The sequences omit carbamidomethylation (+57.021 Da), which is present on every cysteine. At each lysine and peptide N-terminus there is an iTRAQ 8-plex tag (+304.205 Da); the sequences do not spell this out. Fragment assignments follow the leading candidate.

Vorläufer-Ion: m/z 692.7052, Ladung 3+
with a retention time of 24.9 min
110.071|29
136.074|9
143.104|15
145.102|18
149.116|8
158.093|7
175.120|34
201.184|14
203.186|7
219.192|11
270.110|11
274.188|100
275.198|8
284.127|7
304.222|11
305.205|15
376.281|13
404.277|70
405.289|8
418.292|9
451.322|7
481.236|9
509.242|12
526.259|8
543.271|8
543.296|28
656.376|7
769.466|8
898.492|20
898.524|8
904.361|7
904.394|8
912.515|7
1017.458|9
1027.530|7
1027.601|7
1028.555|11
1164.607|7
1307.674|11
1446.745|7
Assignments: 175.120 is y1 | 274.188 is y2 | 543.296 is y5 | 656.376 is y6 | 769.466 is y7 | 898.492 is y8 | 1027.530 is y9 | 1164.607 is y10 | 1446.745 is y14 | 404.277 is b1 | 912.515 is b7 | 1307.674 is b10 | 158.093 is y1-NH3 | 526.259 is y5-NH3 | 376.281 is a1 | 270.110 is int PGD | 284.127 is int PEG | 110.071 is imm(H)
Suggested sequence: VPEGPGAHEELLPGDVR - 99%
Modifications: only the fixed ones
Matched intensity: 63%
Bonds covered: 10 of 16
Source protein: Tenascin XB (TNXB, A0ABI7YZP1)

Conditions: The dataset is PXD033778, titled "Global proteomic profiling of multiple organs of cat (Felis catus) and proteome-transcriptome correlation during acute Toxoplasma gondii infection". organism=Felis catus. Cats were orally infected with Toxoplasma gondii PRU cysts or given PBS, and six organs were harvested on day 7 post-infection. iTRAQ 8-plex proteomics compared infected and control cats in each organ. Tissue lysed in urea/thiourea, trypsin digestion, 8-plex iTRAQ labelling, SCX into 20 fractions, nanoLC on C18, TripleTOF 5600 data-dependent acquisition. Enzyme: trypsin. Instrument of acquisition: TripleTOF 5600.